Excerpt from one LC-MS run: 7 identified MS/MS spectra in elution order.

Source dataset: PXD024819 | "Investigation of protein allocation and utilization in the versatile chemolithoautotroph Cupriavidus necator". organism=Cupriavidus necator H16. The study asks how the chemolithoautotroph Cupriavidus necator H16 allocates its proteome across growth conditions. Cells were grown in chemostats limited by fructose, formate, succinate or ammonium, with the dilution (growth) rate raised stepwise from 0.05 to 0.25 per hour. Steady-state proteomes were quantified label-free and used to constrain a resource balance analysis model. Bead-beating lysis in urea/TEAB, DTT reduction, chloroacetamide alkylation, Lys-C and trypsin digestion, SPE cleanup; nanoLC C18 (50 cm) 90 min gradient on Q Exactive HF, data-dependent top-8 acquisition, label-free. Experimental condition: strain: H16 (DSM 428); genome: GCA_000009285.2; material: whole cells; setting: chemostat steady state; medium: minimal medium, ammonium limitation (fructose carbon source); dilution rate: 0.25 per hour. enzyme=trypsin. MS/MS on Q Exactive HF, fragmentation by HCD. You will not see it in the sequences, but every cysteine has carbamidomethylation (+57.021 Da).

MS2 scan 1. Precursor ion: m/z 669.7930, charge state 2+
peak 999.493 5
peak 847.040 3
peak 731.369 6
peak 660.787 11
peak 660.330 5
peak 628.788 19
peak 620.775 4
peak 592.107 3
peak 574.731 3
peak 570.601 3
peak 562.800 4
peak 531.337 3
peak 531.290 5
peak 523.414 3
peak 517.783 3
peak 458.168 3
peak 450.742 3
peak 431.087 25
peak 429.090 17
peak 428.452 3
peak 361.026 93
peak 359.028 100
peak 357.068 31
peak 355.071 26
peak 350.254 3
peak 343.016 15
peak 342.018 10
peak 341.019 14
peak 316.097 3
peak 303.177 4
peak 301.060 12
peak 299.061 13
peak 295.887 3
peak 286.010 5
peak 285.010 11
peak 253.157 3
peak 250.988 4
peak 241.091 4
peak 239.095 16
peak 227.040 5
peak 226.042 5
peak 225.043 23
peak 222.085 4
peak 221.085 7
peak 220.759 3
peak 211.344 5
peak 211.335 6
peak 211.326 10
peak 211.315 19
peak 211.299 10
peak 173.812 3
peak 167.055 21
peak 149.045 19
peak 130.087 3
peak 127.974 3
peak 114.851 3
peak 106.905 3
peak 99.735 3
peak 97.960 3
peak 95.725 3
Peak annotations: 303.177: y_3 +GAR, 531.290: y_5 +LD, 660.330: y_6 +E, 731.369: y_7 +A, 316.097: b_3-NH3, 660.787: precursor-H2O^2+
Match: QM[+15.9949]GM[+15.9949]QAELDGAR
Confidence: very likely, 90%
Not ruled out: none in contention
Elemental formula: C51H87N17O21S2
Calculated mass: 1337.5704 Da
Precursor mass error: +0.8 ppm
Bonds covered: 4 of 11
Protein match: UDP-N-acetylglucosamine 1-carboxyvinyltransferase (murA, Q0K685)
Residues: 59-70

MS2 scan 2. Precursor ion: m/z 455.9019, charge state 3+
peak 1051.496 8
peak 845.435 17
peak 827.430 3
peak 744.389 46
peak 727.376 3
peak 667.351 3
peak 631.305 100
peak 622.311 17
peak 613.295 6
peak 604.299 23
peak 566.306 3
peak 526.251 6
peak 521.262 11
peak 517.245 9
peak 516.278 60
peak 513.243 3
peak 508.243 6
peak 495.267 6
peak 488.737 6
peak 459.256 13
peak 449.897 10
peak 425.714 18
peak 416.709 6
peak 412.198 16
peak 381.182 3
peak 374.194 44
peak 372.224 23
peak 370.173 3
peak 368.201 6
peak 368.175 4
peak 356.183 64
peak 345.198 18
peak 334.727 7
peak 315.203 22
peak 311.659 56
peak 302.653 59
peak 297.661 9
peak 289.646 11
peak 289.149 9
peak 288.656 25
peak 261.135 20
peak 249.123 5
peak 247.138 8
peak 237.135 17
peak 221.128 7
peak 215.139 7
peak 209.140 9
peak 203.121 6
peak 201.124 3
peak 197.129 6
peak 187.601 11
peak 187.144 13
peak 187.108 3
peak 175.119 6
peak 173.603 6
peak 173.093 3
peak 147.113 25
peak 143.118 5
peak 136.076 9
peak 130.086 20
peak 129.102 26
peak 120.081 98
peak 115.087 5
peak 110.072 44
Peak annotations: 147.113: y_1 +K, 315.203: y_3 +PA, 372.224: y_4 +G, 459.256: y_5 +S, 516.278: y_6 +G, 631.305: y_7 +D, 744.389: y_8 +L, 845.435: y_9 +T, 237.135: b_2 +HV, 374.194: b_3 +H, 187.601: b_3^2+, 521.262: b_4 +F, 261.135: b_4^2+, 622.311: b_5 +T, 311.659: b_5^2+, 368.201: b_6^2+ +L, 425.714: b_7^2+ +D, 1051.496: b_10 +GSG, 526.251: b_10^2+, 129.102: y_1-H2O, 130.086: y_1-NH3, 201.124: y_2-NH3, 221.128: y_5-H2O^2+, 613.295: y_7-H2O, 827.430: y_9-H2O, 356.183: b_3-H2O, 604.299: b_5-H2O, 302.653: b_5-H2O^2+, 416.709: b_7-H2O^2+, 488.737: b_9-H2O^2+, 517.245: b_10-H2O^2+, 209.140: a_2, 449.897: precursor-H2O^3+, 187.144: internal TL-CO, 197.129: internal TL-H2O, 215.139: internal TL, 249.123: internal FT, 110.072: imm. H, 120.081: imm. F
Match: HVHFTLDGSGPAK
Confidence: near certain, 99%
Not ruled out: none in contention
Elemental formula: C61H92N18O18
Calculated mass: 1364.6837 Da
Precursor mass error: +0.1 ppm
Bonds covered: 10 of 12
Protein match: Fumarate hydratase class I (fumA, Q0K8Q6)
Residues: 282-294

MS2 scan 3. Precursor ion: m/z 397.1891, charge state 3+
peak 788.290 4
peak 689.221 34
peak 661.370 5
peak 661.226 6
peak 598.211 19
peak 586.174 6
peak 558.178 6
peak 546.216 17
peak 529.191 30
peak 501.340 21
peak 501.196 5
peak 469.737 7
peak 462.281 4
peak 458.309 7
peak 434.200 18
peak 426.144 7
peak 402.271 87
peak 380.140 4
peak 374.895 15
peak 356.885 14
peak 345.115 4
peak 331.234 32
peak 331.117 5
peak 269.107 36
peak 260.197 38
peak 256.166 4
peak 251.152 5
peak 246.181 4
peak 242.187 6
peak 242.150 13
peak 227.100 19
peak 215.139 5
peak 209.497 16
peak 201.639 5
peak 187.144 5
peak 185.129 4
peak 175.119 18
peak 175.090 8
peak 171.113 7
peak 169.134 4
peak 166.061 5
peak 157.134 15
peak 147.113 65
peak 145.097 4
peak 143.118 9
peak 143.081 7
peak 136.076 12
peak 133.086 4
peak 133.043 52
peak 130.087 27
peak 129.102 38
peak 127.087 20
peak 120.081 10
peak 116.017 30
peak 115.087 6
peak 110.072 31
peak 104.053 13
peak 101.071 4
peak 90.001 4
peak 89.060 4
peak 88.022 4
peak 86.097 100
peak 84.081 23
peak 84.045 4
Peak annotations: 147.113: y_1 +K, 260.197: y_2 +L, 331.234: y_3 +A, 402.271: y_4 +A, 201.639: y_4^2+, 501.340: y_5 +V, 661.370: y_6 +C, 269.107: b_2 +MH, 529.191: b_4 +EM, 689.221: b_5 +C, 345.115: b_5^2+, 788.290: b_6 +V, 129.102: y_1-H2O, 130.087: y_1-NH3, 242.187: y_2-H2O, 380.140: b_3-H2O, 501.196: a_4, 661.226: a_5, 115.087: internal AA-CO, 143.081: internal AA, 143.118: internal VA-CO, 157.134: internal AL-CO, 171.113: internal VA, 185.129: internal AL, 242.150: internal VAA, 256.166: internal AAL, 558.178: internal HEMC, 84.045: imm. E-H2O, 84.081: imm. K-NH3, 86.097: imm. L/I, 104.053: imm. M, 110.072: imm. H, 133.043: imm. C(cam)
Match: MHEMCVAALK
Confidence: near certain, 99%
Not ruled out: none in contention
Elemental formula: C49H84N14O14S3
Calculated mass: 1188.5454 Da
Precursor mass error: +0.1 ppm
Bonds covered: 7 of 9
Protein match: 4-hydroxy-tetrahydrodipicolinate synthase (dapA, Q0KCC6)
Residues: 216-225

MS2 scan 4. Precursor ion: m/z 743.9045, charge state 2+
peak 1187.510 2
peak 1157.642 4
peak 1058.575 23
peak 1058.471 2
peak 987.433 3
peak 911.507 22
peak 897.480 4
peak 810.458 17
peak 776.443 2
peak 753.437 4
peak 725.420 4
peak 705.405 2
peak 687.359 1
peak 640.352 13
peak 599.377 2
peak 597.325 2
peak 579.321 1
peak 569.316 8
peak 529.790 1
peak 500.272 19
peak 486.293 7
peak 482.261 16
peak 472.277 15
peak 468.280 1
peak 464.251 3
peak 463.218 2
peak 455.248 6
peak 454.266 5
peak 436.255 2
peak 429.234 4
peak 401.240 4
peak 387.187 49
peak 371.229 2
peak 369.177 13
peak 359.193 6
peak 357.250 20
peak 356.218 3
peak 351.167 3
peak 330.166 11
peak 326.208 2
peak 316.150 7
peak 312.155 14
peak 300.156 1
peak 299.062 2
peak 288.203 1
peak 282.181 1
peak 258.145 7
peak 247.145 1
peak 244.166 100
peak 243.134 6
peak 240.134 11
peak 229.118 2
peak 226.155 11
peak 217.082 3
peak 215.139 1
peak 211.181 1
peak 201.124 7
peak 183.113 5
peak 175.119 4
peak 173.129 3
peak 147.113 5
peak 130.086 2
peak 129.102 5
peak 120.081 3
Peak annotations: 175.119: y_1 +R, 288.203: y_2 +I, 569.316: y_5 +GSH, 640.352: y_6 +A, 753.437: y_7 +I, 810.458: y_8 +G, 911.507: y_9 +T, 1058.575: y_10 +F, 529.790: y_10^2+, 1157.642: y_11 +V, 579.321: y_11^2+, 687.359: y_13^2+ +SE, 201.124: b_2 +IS, 330.166: b_3 +E, 429.234: b_4 +V, 183.113: b_2-H2O, 312.155: b_3-H2O, 173.129: a_2, 401.240: a_4, 316.150: internal SEV, 463.218: internal SEVF, 120.081: imm. F
Match: ISEVFTGIAGSHIR
Confidence: near certain, 99%
Not ruled out: none in contention
Elemental formula: C66H107N19O20
Calculated mass: 1485.7940 Da
Precursor mass error: +0.3 ppm
Bonds covered: 11 of 13
Protein match: Cell division protein FtsA (ftsA, Q0K6M8)
Residues: 75-88

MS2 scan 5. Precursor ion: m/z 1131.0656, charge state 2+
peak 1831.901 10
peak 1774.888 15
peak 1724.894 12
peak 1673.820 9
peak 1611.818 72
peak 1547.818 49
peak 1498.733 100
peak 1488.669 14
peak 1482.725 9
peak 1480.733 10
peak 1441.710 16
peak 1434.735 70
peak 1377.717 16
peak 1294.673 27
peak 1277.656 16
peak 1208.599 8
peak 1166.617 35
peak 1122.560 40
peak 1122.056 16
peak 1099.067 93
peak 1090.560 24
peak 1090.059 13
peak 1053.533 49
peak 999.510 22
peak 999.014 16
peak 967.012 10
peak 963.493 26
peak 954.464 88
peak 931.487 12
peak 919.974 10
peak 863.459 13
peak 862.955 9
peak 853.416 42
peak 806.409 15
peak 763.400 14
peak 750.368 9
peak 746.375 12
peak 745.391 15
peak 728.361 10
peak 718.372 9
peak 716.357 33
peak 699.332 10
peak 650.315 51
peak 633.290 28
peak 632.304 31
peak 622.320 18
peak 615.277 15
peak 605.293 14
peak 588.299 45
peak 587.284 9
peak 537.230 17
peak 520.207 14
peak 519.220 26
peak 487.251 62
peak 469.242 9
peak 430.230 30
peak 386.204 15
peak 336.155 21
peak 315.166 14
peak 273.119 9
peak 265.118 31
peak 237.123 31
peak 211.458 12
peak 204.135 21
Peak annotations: 204.135: y_2 +GK, 430.230: y_4 +PE, 487.251: y_5 +G, 588.299: y_6 +T, 716.357: y_7 +Q, 853.416: y_8 +H, 954.464: y_9 +T, 1053.533: y_10 +V, 1166.617: y_11 +L, 1294.673: y_12 +Q, 1441.710: y_13 +M[+15.9949], 1498.733: y_14 +G, 1611.818: y_15 +L, 806.409: y_15^2+, 1724.894: y_16 +I, 862.955: y_16^2+, 919.974: y_17^2+ +N, 963.493: y_18^2+ +S, 999.014: y_19^2+ +A, 265.118: b_2 +TY, 336.155: b_3 +A, 537.230: b_5 +SN, 650.315: b_6 +I, 763.400: b_7 +L, 1208.599: b_11, 1673.820: b_15, 1774.888: b_16 +T, 1831.901: b_17 +G, 315.166: y_3-H2O, 469.242: y_5-H2O, 699.332: y_7-NH3, 1277.656: y_12-NH3, 1377.717: y_13-CH4SO, 1434.735: y_14-CH4SO, 1480.733: y_14-H2O, 1547.818: y_15-CH4SO, 931.487: y_18-CH4SO^2+, 967.012: y_19-CH4SO^2+, 519.220: b_5-H2O, 520.207: b_5-NH3, 632.304: b_6-H2O, 633.290: b_6-NH3, 745.391: b_7-H2O, 746.375: b_7-NH3, 237.123: a_2, 622.320: a_6, 1099.067: precursor-CH4SO^2+, 1122.056: precursor-H2O^2+, 1122.560: precursor-NH3^2+, 273.119: internal ASN, 386.204: internal ASNI, 863.459: y_16^2+ isotope, 999.510: y_19^2+ isotope
Match: TYASNILGM[+15.9949]QLVTHQTGPEGK
Confidence: near certain, 99%
Not ruled out: none in contention
Elemental formula: C97H157N27O33S
Calculated mass: 2260.1158 Da
Precursor mass error: +0.4 ppm
Bonds covered: 17 of 20
Protein match: Succinate--CoA ligase [ADP-forming] subunit beta (sucC, Q0KE75)
Residues: 71-91

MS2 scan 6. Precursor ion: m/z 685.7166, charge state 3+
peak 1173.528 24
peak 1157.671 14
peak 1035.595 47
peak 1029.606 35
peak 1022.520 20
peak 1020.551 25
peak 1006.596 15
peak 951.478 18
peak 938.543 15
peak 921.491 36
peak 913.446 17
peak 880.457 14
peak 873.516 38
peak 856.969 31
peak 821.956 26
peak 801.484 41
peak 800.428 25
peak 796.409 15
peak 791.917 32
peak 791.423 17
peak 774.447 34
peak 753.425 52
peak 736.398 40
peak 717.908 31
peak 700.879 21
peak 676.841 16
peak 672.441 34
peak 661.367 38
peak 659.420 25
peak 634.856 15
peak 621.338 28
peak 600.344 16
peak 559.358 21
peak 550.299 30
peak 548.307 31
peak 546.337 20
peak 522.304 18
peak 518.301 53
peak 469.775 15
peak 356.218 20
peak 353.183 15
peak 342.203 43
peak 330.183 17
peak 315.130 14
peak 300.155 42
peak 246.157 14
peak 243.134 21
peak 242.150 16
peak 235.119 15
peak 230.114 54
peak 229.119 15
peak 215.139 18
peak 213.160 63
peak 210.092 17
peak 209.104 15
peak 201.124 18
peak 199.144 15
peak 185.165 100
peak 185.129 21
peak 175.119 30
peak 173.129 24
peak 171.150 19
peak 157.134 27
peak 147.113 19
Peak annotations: 175.119: y_1 +R, 559.358: y_5, 672.441: y_6 +L, 801.484: y_7 +E, 938.543: y_8 +H, 469.775: y_8^2+, 1035.595: y_9 +P, 518.301: y_9^2+, 661.367: y_13^2+, 717.908: y_14^2+ +I, 753.425: y_15^2+ +A, 821.956: y_16^2+ +H, 185.129: b_2 +LA, 300.155: b_3 +D, 550.299: b_5 +LH, 621.338: b_6 +A, 1020.551: b_11, 157.134: a_2, 522.304: a_5, 230.114: internal TGA, 242.150: internal AIG
Match: LADLHAIGTGAPHELTLAVR
Confidence: near certain, 99%
Not ruled out: none in contention
Elemental formula: C91H151N27O27
Calculated mass: 2054.1273 Da
Precursor mass error: +0.3 ppm
Bonds covered: 12 of 19
Protein match: Muramoyltetrapeptide carboxypeptidase (mccF, Q0KAE8)
Residues: 63-82
Likely interfering peptide: LVELQADQQGVVDLSGVRK, 3+, precursor 685.38. Ions: 147.113: y_1, 213.160: b_2, 342.203: b_3, 546.337: y_5, 659.420: y_6, 774.447: y_7, 873.516: y_8, 1029.606: y_10, 1157.671: y_11

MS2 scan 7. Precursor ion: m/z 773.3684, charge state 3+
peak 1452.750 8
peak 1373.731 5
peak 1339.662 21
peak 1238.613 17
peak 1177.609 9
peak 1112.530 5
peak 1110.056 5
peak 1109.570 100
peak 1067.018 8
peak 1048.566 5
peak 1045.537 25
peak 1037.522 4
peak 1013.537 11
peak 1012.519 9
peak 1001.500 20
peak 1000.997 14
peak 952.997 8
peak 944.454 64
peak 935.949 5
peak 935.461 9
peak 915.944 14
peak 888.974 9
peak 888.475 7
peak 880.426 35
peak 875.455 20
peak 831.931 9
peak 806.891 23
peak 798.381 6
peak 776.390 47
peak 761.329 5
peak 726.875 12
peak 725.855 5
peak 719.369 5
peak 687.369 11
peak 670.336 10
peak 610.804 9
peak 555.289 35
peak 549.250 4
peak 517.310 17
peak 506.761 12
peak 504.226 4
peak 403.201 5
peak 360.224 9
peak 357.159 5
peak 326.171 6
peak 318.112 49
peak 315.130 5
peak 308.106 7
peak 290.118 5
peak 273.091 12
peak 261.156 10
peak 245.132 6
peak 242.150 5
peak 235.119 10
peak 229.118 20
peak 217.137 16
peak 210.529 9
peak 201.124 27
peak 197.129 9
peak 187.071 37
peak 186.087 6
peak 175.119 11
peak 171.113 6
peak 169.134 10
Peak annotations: 175.119: y_1 +R, 517.310: y_5, 719.369: y_7 +SD, 776.390: y_8 +G, 875.455: y_9 +V, 1012.519: y_10 +H, 506.761: y_10^2+, 1109.570: y_11 +P, 555.289: y_11^2+, 1238.613: y_12 +E, 1339.662: y_13 +T, 670.336: y_13^2+, 1452.750: y_14 +L, 726.875: y_14^2+, 806.891: y_15^2+ +C, 880.426: y_16^2+ +F, 915.944: y_17^2+ +A, 944.454: y_18^2+ +G, 1000.997: y_19^2+ +L, 187.071: b_2 +GE, 318.112: b_3 +M, 610.804: y_12-H2O^2+, 798.381: y_15-NH3^2+, 935.949: y_18-NH3^2+, 290.118: a_3, 171.113: internal LG, 217.137: internal ML-CO, 235.119: internal PH, 242.150: internal LGA, 245.132: internal ML, 308.106: internal FC, 1001.500: y_19^2+ isotope
Match: GEMLGAFCLTEPHVGSDASALR
Confidence: near certain, 99%
Not ruled out: none in contention
Elemental formula: C98H156N28O33S2
Calculated mass: 2317.0831 Da
Precursor mass error: +0.1 ppm
Bonds covered: 16 of 21
Protein match: 3-sulfinopropanoyl-CoA desulfinase (H16_A0172, Q0KF97)
Residues: 115-136